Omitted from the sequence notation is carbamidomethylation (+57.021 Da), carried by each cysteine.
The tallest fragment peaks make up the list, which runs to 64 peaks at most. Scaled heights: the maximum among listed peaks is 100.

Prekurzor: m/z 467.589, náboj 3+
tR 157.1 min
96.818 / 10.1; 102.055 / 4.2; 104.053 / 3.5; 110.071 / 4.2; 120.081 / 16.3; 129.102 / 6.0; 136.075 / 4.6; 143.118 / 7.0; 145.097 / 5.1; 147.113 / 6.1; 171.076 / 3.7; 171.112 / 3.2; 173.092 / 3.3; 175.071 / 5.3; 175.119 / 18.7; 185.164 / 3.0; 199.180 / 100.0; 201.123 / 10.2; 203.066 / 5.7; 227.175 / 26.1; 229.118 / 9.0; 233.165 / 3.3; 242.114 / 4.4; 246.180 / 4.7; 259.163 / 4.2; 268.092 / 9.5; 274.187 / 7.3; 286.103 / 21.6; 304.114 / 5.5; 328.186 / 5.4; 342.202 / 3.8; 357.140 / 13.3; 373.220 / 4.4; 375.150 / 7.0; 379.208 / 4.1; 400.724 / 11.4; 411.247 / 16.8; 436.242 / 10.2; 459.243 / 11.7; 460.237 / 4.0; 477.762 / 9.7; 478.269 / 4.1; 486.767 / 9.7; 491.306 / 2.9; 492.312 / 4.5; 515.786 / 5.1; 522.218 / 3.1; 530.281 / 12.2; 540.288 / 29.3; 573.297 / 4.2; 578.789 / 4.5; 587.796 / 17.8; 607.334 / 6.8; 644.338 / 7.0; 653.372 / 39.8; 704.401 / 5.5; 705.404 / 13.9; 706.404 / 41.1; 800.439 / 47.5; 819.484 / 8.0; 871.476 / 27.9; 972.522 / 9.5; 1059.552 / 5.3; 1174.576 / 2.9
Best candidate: LLDSTAFLEHVR
Certainty: 0.99
Monoisotopic mass: 1399.7460 Da
Explained intensity: 71%
Neutral mass: 1399.745 Da
Labelled peaks:
199.180  a(2)
800.439  y(6)
653.372  y(5)
540.288  y(4)
871.476  y(7)
227.175  b(2)
286.103  internal DST-H2O
175.119  y(1)
587.796  y(10)^2
411.247  y(3)
120.081  imm. F
530.281  b(5)
400.724  y(6)^2
436.242  y(7)^2
201.123  internal LD-CO
477.762  y(8)-H2O^2
486.767  y(8)^2
972.522  y(8)
229.118  internal LD
274.187  y(2)
375.150  internal DSTA
644.338  y(11)^2
203.066  internal DS
304.114  internal DST
175.071  internal DS-CO
1059.552  y(9)
145.097  internal TA-CO
578.789  y(10)-H2O^2
110.071  imm. H
102.055  imm. E
342.202  b(3)
173.092  internal TA
1174.576  y(10)

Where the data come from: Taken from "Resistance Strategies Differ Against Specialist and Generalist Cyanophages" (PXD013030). Experimental condition: organism: Synechococcus; treatment: uninfected. Proteins were subjected to digestion with trypsin. MS/MS on Q Exactive, fragmentation by HCD.